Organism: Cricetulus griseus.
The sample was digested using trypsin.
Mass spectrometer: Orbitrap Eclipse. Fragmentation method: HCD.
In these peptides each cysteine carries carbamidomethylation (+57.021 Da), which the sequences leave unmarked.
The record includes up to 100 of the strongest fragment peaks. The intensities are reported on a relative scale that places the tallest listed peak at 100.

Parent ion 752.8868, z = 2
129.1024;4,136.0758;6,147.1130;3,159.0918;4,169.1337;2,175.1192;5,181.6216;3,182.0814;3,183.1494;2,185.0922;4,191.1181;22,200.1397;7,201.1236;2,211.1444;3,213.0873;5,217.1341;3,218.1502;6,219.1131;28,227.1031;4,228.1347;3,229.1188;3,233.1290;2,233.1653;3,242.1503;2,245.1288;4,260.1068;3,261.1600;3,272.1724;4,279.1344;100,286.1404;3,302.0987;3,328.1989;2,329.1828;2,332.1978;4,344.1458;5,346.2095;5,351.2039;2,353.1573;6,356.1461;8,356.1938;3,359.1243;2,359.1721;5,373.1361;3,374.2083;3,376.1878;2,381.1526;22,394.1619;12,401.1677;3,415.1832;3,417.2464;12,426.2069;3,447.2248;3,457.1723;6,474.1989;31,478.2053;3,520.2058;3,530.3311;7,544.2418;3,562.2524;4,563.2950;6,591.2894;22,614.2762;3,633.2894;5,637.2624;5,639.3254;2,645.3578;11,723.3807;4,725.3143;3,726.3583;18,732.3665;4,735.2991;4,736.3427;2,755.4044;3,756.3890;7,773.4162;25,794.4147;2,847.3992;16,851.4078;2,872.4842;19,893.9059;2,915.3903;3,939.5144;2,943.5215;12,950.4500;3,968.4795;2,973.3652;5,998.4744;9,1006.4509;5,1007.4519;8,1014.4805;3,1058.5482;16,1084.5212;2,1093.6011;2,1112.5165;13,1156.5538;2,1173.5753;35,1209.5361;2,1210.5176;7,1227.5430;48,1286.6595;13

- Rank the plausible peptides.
  AFIDDAVQDIAQAK
Estimated probability: 0.99
Lower-ranked matches: -

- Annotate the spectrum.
  y1-H2O at 129.1024, y1 at 147.1130, a2 at 191.1181, y2-H2O at 200.1397, y2-NH3 at 201.1236, y2 at 218.1502, b2 at 219.1131, internal DAV at 286.1404, internal DDA at 302.0987, y3-H2O at 328.1989, y3-NH3 at 329.1828, b3 at 332.1978, internal IDD at 344.1458, y3 at 346.2095, internal FID at 376.1878, internal DDAV at 401.1677, internal IDDA at 415.1832, y4 at 417.2464, b4 at 447.2248, y5 at 530.3311, b5-H2O at 544.2418, b5 at 562.2524, b6 at 633.2894, y6 at 645.3578, y7-H2O at 755.4044, y7-NH3 at 756.3890, y7 at 773.4162, y8 at 872.4842, y9 at 943.5215, y10 at 1058.5482, y11-NH3 at 1156.5538, y11 at 1173.5753, y12 at 1286.6595
Probable co-eluting peptide: DAGHPLYPFNDPY (2+, m/z 753.34): y1 at 182.0814, y2 at 279.1344, b4 at 381.1526, y3 at 394.1619, b5 at 478.2053, b6 at 591.2894, b8 at 851.4078, y7 at 915.3903, b9 at 998.4744, b10 at 1112.5165, b11 at 1227.5430